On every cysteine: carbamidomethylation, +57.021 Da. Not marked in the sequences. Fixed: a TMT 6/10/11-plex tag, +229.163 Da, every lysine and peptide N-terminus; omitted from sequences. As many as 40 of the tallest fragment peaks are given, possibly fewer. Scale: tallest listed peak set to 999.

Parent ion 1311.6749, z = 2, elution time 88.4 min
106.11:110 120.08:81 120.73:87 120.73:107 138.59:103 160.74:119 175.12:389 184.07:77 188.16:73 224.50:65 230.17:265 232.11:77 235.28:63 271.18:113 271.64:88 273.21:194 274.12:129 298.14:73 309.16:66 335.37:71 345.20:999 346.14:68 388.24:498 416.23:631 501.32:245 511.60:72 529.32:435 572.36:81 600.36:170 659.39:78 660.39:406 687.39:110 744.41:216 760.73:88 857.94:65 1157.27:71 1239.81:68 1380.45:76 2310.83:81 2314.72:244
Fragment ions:
175.12	y1 +R
660.39	y5
345.20	b1 +D
416.23	b2 +A
529.32	b3 +I
600.36	b4 +A
687.39	b5 +S
744.41	b6 +G
271.18	y2-NH3
388.24	a2
501.32	a3
572.36	a4
659.39	a5
274.12	LC internal
346.14	SGSN internal
120.08	F immonium
230.17	intact tag
Assignment: DAIASGVFNDLGSGSNIDLCVIR
Match probability: 90%
Other possibilities: nothing close
Modifications: only the fixed ones | Chemical formula: C109[13C]4H185N30[15N]O38S | Calculated monoisotopic mass: 2621.3322 Da | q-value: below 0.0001 | Species: Drosophila melanogaster | Precursor neutral mass: 2621.335 Da | Stretches of unproven order: V7-D18, L19-I22

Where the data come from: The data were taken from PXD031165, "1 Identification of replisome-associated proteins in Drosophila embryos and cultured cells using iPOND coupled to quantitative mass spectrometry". The sample is from Drosophila melanogaster. Peptides were generated by digestion with trypsin. Method used for fragmentation: HCD.